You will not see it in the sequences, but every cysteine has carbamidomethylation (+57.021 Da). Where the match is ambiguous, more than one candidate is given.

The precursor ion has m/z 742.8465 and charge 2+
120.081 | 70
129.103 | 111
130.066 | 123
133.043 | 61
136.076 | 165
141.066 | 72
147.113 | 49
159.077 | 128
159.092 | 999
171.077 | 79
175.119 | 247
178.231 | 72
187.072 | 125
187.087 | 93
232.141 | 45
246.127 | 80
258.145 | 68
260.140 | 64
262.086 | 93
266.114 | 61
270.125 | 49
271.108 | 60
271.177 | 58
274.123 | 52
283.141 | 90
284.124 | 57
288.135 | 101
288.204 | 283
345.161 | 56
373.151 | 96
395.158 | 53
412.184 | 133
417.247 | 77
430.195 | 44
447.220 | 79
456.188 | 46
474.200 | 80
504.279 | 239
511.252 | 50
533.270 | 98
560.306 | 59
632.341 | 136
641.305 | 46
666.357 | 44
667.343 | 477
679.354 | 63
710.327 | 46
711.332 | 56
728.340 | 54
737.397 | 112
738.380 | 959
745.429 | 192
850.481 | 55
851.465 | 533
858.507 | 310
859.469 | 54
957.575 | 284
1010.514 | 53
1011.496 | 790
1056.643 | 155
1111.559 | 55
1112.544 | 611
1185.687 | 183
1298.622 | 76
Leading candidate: GEWTCIAYSQ[+0.9840]LR
How sure: almost certain, 99%
Mods: deamidation on Q10 | Precursor mass error: +1.3 ppm | Bond coverage: 10 of 11 | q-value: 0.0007 | From protein: Fibronectin (FN1, P02751) | Residues: 504-515
Ion assignments:
Imm-C(cam): 133.043
Imm-Y: 136.076
a2: 159.077
Imm-W: 159.092
y1: 175.119
b2: 187.072
int CI-CO: 246.127
int WT-CO: 260.140
int TC: 262.086
int WT-H2O: 270.125
y2-NH3: 271.177
int CI: 274.123
int WT: 288.135
y2: 288.204
a3: 345.161
b3: 373.151
y3: 417.247
b4-H2O: 456.188
b4: 474.200
y4: 504.279
y10-NH3++: 641.305
y5: 667.343
y6: 738.380
y7: 851.465
y8: 1011.496
y9: 1112.544
y10: 1298.622

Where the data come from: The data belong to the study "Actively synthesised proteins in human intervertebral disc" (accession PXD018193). Sample origin: Homo sapiens. Recorded for this sample: material: nucleus pulposus; treatment: ex vivo explant culture with heavy arginine and lysine in hypoxia (1% oxygen); time: 7 days; medium: arginine- and lysine-free alpha-MEM with 10% dialysed FBS, Arg6 and Lys4. Cleavage enzyme: trypsin. Fragmentation by HCD; spectra measured on Orbitrap Fusion Lumos.